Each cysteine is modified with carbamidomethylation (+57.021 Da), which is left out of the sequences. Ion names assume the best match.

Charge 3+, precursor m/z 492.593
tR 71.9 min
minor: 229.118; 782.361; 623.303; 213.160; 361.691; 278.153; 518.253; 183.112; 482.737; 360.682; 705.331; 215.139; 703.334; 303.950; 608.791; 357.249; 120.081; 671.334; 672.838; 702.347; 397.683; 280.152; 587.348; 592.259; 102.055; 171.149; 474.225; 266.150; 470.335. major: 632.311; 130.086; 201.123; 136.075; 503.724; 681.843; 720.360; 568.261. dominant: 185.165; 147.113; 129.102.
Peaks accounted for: y1 +K (147.113); y3 +PL (357.249); y4 +L (470.335); y5 +D[Cation:Ca] (623.303); y6 +P (720.360); y6++ (360.682); y9++ +ISD (518.253); y11++ +VE (632.311); y12++ +V (681.843); b2 +LV (213.160); y1-H2O (129.102); y1-NH3 (130.086); y6-H2O (702.347); y6-NH3 (703.334); y12-H2O++ (672.838); a2 (185.165); int(IS-H2O) (183.112); int(IS) (201.123); int(VE) (229.118); imm E (102.055)
ID: LVVEISDPDLPLK with a calcium ion in place of two protons (+37.947 Da) (unlocalised), probability 90%
From protein: Myosin-binding protein C, fast-type (Mybpc2, Q5XKE0); Location: 271-283; Taxon: Mus musculus

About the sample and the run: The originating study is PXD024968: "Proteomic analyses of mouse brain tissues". In terms of species, the sample is from Mus musculus. Enzymatic digestion was performed using trypsin. Spectra were acquired by HCD fragmentation; the instrument was Q Exactive HF.